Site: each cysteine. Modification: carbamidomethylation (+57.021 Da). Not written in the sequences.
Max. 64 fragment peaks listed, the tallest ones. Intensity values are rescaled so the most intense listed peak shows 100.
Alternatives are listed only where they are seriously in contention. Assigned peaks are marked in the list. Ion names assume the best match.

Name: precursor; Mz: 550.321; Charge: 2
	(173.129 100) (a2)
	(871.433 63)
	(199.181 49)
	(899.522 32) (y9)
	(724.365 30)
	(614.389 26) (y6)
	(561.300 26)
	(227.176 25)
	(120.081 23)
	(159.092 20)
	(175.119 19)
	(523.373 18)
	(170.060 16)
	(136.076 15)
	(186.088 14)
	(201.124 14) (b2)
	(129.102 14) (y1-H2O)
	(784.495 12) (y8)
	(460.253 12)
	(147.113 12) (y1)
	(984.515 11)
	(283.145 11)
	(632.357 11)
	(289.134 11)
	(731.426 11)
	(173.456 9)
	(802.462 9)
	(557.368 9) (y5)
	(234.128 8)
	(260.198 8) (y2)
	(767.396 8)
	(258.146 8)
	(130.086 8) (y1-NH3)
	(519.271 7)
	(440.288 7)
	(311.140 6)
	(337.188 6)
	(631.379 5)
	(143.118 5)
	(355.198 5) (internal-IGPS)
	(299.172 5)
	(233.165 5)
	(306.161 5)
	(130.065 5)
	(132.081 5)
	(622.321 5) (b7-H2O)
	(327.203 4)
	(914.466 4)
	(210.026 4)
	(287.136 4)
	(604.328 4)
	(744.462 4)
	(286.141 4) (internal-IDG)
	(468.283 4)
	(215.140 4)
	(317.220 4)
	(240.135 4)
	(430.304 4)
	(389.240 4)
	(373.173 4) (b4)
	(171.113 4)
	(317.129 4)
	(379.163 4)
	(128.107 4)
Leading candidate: SIDGIGPSLIK 99%
Molecular formula: C49H86N12O16; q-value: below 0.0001; Organism: Fusobacterium nucleatum; Order taken from the database: S1-I2, P7-L9
Likely also present: ANIAVIIACR, 2+, precursor 550.82. Ions: 175.119: y1; 186.088: b2; 299.172: b3; 519.271: y4; 632.357: y5; 731.426: y6; 802.462: y7

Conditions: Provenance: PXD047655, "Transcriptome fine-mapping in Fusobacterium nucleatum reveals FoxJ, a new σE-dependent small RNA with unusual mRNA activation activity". The origin of the sample is Fusobacterium nucleatum subsp. nucleatum ATCC 23726. Enzyme: trypsin. Which instrument and fragmentation? Orbitrap Fusion and HCD.